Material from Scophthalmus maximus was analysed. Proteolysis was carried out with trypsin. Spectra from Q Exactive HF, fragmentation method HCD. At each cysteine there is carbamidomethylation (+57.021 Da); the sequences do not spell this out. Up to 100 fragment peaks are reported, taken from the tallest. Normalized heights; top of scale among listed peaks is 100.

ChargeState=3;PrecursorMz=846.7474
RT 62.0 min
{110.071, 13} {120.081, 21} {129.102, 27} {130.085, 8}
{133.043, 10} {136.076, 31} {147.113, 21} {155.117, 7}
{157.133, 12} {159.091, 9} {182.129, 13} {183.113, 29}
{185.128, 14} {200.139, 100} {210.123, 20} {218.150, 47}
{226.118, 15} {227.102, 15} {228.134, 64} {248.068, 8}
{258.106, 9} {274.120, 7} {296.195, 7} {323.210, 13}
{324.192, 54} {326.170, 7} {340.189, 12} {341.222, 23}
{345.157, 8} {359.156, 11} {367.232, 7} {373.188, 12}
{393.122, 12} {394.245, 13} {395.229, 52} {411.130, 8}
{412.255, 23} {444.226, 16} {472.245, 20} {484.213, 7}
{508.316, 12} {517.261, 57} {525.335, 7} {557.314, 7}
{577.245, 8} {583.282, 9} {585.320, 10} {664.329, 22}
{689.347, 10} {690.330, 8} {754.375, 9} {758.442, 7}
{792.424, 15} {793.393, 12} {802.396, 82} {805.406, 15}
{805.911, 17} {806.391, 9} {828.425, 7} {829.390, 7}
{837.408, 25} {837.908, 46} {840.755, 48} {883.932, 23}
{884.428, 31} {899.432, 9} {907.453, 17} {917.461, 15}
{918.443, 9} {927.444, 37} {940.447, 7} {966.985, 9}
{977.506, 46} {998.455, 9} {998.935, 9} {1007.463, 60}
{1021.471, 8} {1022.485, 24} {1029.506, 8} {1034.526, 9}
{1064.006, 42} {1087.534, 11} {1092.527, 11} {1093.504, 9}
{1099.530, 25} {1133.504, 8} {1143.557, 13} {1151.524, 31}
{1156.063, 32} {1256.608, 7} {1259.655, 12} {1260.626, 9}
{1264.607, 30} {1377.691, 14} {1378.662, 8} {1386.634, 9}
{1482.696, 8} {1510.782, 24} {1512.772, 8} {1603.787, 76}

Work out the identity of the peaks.
147.113,y1 +K
218.150,y2 +A
517.261,y5 +PSD
664.329,y6 +F
792.424,y7 +K
907.453,y8 +D
1022.485,y9 +D
1151.524,y10 +E
1264.607,y11 +L
1377.691,y12 +L
689.347,y12^2+
1603.787,y14 +PE
802.396,y14^2+
883.932,y15^2+ +Y
927.444,y16^2+ +S
1007.463,y17^2+ +C
1064.006,y18^2+ +L
1099.530,y19^2+ +A
1156.063,y20^2+ +L
228.134,b2 +QV
341.222,b3 +L
412.255,b4 +A
525.335,b5 +L
129.102,y1-18
130.085,y1-17
1133.504,y10-18
793.393,y14-18^2+
998.455,y17-18^2+
210.123,b2-18
323.210,b3-18
324.192,b3-17
394.245,b4-18
395.229,b4-17
508.316,b5-17
917.461,b8-18
918.443,b8-17
1143.557,b10-18
200.139,a2
840.755,prec-18^3+
157.133,internal LA-28
185.128,internal LA
227.102,internal PE
248.068,internal CS
274.120,internal LC
340.189,internal PEL
345.157,internal ALC
359.156,internal DDK
120.081,F immonium
133.043,C(cam) immonium
136.076,Y immonium
884.428,y15^2+ isotope

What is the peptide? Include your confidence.
QVLALCSYPELLEDDKFPSDAK - 0.90

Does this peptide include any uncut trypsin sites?
Total missed: 1 (after K16).

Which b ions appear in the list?
b2, b3, b4 and b5.

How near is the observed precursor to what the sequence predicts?
The calculated m/z comes out at 846.7526, for an error of -6.1 ppm.

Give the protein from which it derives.
Alanine aminotransferase 1 (GPT, A0A8D3CWD9), residues 149 to 170 (not unique: other genes encoding it, 2).